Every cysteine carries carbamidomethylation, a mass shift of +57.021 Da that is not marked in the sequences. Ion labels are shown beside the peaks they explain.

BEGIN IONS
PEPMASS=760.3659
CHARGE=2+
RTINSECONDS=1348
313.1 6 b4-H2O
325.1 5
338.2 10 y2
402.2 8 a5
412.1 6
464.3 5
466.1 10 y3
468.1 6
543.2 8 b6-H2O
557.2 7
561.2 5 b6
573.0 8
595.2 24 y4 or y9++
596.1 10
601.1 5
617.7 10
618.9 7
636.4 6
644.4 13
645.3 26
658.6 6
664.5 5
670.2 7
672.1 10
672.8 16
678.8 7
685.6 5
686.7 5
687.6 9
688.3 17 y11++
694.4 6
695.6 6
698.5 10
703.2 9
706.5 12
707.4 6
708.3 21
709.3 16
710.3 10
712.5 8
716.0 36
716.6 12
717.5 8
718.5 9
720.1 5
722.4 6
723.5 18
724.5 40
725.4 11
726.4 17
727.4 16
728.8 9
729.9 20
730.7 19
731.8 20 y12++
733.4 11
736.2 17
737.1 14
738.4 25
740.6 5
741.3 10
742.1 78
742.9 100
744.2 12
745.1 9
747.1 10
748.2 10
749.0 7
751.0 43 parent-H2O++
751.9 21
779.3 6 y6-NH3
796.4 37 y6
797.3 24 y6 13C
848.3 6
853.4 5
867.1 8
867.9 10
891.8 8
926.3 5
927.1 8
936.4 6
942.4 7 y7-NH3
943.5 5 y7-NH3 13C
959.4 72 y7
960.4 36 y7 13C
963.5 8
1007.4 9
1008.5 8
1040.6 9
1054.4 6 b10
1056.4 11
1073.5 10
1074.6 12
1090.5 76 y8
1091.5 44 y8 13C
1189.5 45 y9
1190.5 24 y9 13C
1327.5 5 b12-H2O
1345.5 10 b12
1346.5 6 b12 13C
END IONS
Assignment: GSSVVMYSNEKYR [99%]
Formula: C65H102N18O22S; Calculated monoisotopic mass: 1518.7137 Da; Explained intensity: 36%; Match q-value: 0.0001; Source protein: Sphingosine-1-phosphate lyase 1 (Sgpl1, Q8R0X7); Residues the ladder does not order: S3-V4, S8-E10

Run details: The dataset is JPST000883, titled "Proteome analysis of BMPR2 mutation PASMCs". Taxon: Mus musculus. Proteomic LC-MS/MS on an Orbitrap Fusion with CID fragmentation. Sample conditions: material: pulmonary artery smooth muscle cells; treatment: hypoxia. Peptides were produced with trypsin as the protease. Spectrometer: Orbitrap Fusion ETD. Low-resolution MS/MS; allow 0.5 m/z on fragment masses.